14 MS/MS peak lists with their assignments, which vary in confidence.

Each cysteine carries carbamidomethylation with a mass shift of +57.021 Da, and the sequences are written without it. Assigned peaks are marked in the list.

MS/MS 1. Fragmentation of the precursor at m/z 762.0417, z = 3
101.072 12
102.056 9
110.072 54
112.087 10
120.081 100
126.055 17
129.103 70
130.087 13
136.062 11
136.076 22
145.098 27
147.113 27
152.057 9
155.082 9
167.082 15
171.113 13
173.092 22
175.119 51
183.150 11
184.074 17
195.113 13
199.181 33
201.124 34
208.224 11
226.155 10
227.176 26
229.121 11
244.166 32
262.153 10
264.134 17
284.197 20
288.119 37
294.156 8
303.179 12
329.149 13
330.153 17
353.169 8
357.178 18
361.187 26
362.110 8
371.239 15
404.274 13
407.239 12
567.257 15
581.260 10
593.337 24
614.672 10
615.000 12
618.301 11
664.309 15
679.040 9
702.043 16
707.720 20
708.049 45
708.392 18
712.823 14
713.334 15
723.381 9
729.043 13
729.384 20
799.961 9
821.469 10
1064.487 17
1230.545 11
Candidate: unknown
Measured neutral mass: 2283.103 Da

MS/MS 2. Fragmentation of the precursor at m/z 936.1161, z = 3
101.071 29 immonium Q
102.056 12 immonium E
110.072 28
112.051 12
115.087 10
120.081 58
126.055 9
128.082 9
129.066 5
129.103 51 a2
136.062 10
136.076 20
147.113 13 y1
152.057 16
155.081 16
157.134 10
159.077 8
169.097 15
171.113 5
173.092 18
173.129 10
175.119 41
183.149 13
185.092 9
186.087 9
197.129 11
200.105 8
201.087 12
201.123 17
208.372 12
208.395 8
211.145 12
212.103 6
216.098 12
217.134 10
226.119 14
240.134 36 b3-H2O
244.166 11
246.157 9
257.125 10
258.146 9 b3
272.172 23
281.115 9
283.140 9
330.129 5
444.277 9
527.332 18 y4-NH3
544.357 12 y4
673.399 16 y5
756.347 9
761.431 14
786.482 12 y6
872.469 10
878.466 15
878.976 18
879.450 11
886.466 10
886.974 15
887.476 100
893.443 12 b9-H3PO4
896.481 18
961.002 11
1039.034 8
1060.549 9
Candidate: VGTSPRPES(+79.97)PAASNSGDDLTIEQLRK picked at isotope +1
Confidence: 0.50
Also possible: VGTS(+79.97)PRPESPAASNSGDDLTIEQLRK picked at isotope +1 (prob. 0.20); VGTSPRPESPAAS(+79.97)NSGDDLTIEQLRK picked at isotope +1 (prob. 0.10); VGTSPRPESPAASNS(+79.97)GDDLTIEQLRK picked at isotope +1 (prob. 0.05); something unlisted (prob. 0.15)
From protein: Actin cytoskeleton-regulatory complex protein pan-1 (pan-1, Q7SAT8)
Measured neutral mass: 2805.326 Da (M+1 peak)

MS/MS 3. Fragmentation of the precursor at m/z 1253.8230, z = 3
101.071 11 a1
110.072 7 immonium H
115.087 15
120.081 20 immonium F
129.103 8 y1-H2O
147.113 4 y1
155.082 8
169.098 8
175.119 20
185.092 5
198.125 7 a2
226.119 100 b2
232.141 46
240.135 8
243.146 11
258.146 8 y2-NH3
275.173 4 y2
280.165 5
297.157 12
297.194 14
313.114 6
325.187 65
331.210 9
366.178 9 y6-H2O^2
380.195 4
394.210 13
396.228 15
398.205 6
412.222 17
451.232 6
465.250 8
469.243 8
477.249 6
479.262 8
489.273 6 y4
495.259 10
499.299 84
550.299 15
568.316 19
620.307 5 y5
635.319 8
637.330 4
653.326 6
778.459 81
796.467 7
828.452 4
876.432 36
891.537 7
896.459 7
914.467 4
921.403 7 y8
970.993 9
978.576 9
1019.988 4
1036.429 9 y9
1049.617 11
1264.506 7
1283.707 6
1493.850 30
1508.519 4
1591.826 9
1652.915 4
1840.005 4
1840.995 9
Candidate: QPS(+79.97)PDHDEEMDDEFGASDLEGLDIDGDEMDVQK picked at isotope +1
Confidence: 0.30
Also possible: QPSPDHDEEMDDEFGAS(+79.97)DLEGLDIDGDEMDVQK picked at isotope +1 (prob. 0.30); something unlisted (prob. 0.40)
Measured neutral mass: 3758.447 Da (M+1 peak)

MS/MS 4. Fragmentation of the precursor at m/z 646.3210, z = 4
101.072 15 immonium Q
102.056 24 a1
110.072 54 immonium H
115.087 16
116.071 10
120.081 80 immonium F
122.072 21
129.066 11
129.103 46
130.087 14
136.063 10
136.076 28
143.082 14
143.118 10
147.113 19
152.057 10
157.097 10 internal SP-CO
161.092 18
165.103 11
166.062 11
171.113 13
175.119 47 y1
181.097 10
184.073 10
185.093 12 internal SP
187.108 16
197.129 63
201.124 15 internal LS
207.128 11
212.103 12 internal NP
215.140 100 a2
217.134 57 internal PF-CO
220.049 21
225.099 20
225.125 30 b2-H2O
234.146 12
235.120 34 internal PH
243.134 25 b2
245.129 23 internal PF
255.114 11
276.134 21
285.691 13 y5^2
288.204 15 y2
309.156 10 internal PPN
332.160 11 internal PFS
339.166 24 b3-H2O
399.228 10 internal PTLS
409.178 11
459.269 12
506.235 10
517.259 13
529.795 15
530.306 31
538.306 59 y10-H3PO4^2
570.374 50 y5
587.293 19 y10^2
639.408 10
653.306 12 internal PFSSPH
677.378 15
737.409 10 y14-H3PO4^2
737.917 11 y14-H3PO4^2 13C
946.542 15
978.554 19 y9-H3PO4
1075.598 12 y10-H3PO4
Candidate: ELNPFSSPHPTLSPPNQS(+79.97)PGKLR picked at isotope +2
Confidence: 0.65
Also possible: something unlisted (prob. 0.35)
Measured neutral mass: 2581.255 Da (M+2 peak)

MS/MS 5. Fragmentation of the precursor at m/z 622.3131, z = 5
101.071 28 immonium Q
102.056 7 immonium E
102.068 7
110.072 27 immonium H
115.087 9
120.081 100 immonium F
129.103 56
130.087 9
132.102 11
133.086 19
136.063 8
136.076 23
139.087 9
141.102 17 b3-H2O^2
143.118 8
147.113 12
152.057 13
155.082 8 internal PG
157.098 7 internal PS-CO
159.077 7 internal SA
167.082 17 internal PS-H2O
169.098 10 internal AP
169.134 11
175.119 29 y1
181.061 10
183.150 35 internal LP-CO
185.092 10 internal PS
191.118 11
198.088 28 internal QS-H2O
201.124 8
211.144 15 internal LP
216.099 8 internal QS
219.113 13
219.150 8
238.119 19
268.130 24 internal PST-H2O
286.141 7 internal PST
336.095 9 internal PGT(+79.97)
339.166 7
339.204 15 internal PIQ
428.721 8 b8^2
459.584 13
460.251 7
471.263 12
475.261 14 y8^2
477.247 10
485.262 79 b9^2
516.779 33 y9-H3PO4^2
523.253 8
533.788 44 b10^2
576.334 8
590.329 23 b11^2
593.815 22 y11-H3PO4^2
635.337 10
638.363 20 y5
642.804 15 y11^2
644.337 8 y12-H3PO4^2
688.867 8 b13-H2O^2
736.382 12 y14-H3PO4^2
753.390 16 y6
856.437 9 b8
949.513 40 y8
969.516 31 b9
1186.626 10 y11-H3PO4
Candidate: KLGHSEFGLPIQSAAPSTPGT(+79.97)PVDSTFKR picked at isotope +2
Confidence: 0.90
Also possible: none
Monoisotopic mass: 3104.5332 Da
Backbone bonds with an ion: 9 of 28
From protein: Acetyl-CoA carboxylase (NCU08535, Q7SBL5)
Measured neutral mass: 3106.529 Da (M+2 peak)
Stretches of unproven order: K1-G8, Q12-T18, P19-T21, P22-V23, S25-K28

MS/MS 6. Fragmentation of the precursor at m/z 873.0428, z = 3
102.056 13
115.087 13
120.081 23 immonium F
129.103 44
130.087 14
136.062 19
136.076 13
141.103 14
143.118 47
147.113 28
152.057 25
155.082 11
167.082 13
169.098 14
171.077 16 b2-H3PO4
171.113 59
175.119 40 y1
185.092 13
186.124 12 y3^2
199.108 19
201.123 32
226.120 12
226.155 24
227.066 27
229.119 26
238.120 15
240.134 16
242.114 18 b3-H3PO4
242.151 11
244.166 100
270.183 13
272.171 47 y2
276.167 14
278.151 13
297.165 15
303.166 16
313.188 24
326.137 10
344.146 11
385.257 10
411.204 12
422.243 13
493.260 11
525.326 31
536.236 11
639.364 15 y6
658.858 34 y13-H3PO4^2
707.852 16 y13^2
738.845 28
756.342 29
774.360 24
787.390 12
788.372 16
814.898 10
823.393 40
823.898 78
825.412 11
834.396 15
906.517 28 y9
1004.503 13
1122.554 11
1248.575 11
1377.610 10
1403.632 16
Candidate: TS(+79.97)AATM(+15.99)SSNPGTPPFS(+79.97)PGLNPGVPR picked at isotope +1
Confidence: 0.30
Also possible: TSAATM(+15.99)SSNPGT(+79.97)PPFS(+79.97)PGLNPGVPR picked at isotope +1 (prob. 0.15); TSAAT(+79.97)M(+15.99)SSNPGTPPFS(+79.97)PGLNPGVPR picked at isotope +1 (prob. 0.10); TSAATM(+15.99)SS(+79.97)NPGTPPFS(+79.97)PGLNPGVPR picked at isotope +1 (prob. 0.10); something unlisted (prob. 0.35)
Measured neutral mass: 2616.107 Da (M+1 peak)

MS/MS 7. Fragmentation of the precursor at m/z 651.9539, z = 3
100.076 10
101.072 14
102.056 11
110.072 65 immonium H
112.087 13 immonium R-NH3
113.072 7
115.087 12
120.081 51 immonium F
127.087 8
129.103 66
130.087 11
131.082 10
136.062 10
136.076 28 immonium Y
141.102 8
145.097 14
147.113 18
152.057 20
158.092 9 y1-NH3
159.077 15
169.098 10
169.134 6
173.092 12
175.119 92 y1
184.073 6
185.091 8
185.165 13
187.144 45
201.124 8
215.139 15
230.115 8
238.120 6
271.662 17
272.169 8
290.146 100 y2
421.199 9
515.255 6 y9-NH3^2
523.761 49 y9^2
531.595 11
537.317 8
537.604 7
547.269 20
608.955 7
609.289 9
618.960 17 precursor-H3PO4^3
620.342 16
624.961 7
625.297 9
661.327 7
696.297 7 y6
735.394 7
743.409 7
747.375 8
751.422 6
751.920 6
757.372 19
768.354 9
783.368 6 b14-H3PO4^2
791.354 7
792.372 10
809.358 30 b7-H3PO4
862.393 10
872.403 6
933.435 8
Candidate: FDYGRST(+79.97)PPRGHPDDR picked at isotope +1
Confidence: 0.55
Also possible: FDYGRS(+79.97)TPPRGHPDDR picked at isotope +1 (prob. 0.10); something unlisted (prob. 0.35)
Measured neutral mass: 1952.840 Da (M+1 peak)

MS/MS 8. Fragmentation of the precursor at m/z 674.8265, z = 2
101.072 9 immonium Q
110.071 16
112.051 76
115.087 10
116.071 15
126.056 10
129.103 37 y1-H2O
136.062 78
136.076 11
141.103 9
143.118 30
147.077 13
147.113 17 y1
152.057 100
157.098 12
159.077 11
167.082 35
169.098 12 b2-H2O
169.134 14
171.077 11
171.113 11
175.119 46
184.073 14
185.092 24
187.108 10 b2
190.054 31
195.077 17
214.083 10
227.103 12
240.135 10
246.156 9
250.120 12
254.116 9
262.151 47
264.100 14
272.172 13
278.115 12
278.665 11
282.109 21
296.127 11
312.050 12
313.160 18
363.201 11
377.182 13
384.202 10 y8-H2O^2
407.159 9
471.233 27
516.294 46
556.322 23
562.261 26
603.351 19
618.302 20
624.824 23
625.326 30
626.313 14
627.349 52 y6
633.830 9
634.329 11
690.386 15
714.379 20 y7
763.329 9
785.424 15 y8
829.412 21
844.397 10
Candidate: VSPS(+79.97)LASPPQTGK
Confidence: 0.40
Also possible: VS(+79.97)PSLASPPQTGK (prob. 0.35); something unlisted (prob. 0.25)
Measured neutral mass: 1347.638 Da

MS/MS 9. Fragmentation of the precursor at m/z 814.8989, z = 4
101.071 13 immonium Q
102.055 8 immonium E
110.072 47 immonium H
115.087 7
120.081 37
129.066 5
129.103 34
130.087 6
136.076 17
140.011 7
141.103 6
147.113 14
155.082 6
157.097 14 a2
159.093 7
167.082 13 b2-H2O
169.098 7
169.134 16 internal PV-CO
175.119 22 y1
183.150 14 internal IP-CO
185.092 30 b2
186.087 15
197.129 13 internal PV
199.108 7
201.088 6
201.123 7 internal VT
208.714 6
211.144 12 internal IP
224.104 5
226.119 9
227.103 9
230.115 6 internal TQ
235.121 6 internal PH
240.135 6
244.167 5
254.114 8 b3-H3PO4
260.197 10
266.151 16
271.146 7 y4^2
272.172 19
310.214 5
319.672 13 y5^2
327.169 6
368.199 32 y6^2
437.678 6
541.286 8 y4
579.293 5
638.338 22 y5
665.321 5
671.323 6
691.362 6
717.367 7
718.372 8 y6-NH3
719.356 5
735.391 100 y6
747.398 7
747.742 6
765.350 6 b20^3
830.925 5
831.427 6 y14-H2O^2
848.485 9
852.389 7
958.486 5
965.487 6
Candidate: SPS(+79.97)PVDNLDVTELQHQHSTQIIPPHTQR picked at isotope +2
Confidence: 0.35
Also possible: S(+79.97)PSPVDNLDVTELQHQHSTQIIPPHTQR picked at isotope +2 (prob. 0.20); SPSPVDNLDVTELQHQHS(+79.97)TQIIPPHTQR picked at isotope +2 (prob. 0.20); SPSPVDNLDVTELQHQHST(+79.97)QIIPPHTQR picked at isotope +2 (prob. 0.10); something unlisted (prob. 0.15)
From protein: Involucrin repeat protein (NCU02793, V5IRA6)
Measured neutral mass: 3255.566 Da (M+2 peak)

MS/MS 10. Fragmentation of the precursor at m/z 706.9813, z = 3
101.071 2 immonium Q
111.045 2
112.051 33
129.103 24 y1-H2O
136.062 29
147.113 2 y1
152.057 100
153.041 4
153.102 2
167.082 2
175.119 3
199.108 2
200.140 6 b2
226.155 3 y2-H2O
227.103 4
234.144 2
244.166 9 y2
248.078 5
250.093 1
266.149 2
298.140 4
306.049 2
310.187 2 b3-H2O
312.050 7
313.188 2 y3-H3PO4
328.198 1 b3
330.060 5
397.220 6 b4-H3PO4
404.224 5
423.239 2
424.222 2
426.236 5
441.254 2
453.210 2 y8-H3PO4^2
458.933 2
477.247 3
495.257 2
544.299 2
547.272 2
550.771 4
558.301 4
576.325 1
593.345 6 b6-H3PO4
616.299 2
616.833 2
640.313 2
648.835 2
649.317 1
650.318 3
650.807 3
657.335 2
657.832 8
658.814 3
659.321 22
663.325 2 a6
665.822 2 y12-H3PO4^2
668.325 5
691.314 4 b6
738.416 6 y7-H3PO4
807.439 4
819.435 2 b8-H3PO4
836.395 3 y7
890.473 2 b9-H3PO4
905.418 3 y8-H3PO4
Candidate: KAQS(+79.97)PVPEAKS(+79.97)PTVQS(+79.97)PK
Confidence: 0.95
Also possible: none
Monoisotopic mass: 2117.9201 Da
Precursor mass error: +0.9 ppm
Backbone bonds with an ion: 6 of 17
From protein: S-adenosyl-L-methionine-dependent methyltransferase (NCU05832, V5IMW3)
Measured neutral mass: 2117.922 Da
Stretches of unproven order: K1-A2, S4-V6, P7-S11, P12-S16

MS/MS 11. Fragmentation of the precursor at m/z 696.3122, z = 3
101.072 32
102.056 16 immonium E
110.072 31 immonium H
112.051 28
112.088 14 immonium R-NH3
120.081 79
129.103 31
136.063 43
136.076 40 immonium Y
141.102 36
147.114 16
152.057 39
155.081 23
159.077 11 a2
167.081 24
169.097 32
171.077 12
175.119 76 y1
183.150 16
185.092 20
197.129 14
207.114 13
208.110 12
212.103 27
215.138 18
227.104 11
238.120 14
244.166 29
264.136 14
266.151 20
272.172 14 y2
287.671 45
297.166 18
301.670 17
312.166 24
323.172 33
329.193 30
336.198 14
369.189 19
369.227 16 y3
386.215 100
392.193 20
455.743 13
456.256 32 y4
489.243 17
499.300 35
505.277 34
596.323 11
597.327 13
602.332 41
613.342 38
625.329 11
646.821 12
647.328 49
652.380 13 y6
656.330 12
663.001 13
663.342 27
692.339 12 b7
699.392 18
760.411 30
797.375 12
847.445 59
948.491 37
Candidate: ADPSHLAPEDAYS(+79.97)PVSPPR picked at isotope +1
Confidence: 0.50
Also possible: ADPSHLAPEDAY(+79.97)SPVSPPR picked at isotope +1 (prob. 0.05); something unlisted (prob. 0.45)
Measured neutral mass: 2085.915 Da (M+1 peak)

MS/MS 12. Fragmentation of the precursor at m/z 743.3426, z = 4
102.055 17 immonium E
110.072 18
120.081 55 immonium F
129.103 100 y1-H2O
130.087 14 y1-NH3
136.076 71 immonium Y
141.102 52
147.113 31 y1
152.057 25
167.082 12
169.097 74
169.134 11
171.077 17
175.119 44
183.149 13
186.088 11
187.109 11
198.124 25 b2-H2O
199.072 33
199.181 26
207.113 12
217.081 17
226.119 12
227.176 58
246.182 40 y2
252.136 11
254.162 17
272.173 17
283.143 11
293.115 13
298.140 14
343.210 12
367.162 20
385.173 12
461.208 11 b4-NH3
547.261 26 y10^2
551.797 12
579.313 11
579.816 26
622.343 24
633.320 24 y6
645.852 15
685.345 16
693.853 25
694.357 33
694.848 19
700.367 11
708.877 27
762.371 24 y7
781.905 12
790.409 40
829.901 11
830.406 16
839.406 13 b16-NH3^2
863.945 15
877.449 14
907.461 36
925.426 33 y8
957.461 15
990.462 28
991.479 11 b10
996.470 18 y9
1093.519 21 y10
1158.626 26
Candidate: KSFDASAANVRPFSEST(+79.97)PAYENASDVK picked at isotope +2
Confidence: 0.20
Also possible: KSFDAS(+79.97)AANVRPFSESTPAYENASDVK picked at isotope +2 (prob. 0.20); KS(+79.97)FDASAANVRPFSESTPAYENASDVK picked at isotope +2 (prob. 0.15); KSFDASAANVRPFSES(+79.97)TPAYENASDVK picked at isotope +2 (prob. 0.15); something unlisted (prob. 0.30)
Measured neutral mass: 2969.341 Da (M+2 peak)

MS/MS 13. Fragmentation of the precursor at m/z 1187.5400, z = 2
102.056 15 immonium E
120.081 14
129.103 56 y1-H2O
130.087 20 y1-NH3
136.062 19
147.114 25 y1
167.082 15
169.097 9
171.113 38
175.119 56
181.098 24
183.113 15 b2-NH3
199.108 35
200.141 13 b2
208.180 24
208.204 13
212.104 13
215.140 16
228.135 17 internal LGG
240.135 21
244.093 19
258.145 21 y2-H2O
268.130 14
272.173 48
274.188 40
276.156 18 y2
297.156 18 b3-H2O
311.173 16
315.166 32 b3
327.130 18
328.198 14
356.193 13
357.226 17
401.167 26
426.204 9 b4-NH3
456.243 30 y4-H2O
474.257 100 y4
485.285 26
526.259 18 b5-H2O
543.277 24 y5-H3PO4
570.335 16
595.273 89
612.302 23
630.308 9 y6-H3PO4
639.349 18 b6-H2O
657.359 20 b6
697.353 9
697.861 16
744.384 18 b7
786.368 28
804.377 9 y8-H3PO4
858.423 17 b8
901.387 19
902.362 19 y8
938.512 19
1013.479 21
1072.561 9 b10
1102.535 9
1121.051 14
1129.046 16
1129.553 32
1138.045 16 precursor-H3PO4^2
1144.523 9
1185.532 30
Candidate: KADQTLSNTLGGAVDSSSS(+79.97)PTEK picked at isotope +1
Confidence: 0.90
Also possible: none
Monoisotopic mass: 2372.0744 Da
Backbone bonds with an ion: 10 of 22
From protein: Mechanosensitive ion channel protein (stk-55, Q1K8H2)
Measured neutral mass: 2373.065 Da (M+1 peak)
Stretches of unproven order: K1-A2, Q4-L6, T9-L10, G11-D15, S16-S19, P20-T21

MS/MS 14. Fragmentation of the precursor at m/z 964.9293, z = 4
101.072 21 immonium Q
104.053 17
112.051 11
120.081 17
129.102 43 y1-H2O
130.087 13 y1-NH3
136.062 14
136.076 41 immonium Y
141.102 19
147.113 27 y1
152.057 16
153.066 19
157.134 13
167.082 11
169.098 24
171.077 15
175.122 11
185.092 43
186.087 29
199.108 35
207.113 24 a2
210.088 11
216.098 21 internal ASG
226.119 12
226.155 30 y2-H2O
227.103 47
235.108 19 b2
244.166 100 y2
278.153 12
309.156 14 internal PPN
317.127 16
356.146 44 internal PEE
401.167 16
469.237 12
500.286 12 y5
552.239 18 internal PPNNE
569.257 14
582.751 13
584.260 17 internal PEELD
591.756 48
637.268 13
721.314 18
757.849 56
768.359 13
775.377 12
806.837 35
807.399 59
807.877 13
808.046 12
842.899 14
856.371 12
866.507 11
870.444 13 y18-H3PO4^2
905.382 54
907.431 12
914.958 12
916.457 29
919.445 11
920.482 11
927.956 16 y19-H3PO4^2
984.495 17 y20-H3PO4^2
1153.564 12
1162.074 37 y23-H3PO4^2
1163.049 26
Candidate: YAPPNNEGGSTGSTTPEELDNTAAAASGRLS(+79.97)EEAGQPK picked at isotope +2
Confidence: 0.25
Also possible: YAPPNNEGGSTGSTTPEELDNT(+79.97)AAAASGRLSEEAGQPK picked at isotope +2 (prob. 0.15); YAPPNNEGGSTGSTTPEELDNTAAAAS(+79.97)GRLSEEAGQPK picked at isotope +2 (prob. 0.10); something unlisted (prob. 0.50)
Measured neutral mass: 3855.688 Da (M+2 peak)

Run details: The sample material stems from Neurospora crassa. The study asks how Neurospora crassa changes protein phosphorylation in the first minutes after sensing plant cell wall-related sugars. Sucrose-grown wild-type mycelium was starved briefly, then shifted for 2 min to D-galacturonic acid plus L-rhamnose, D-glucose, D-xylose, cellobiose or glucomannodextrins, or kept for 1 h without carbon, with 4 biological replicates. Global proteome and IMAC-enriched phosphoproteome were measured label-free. Digestion was done with trypsin. For these measurements the instrument was Q Exactive.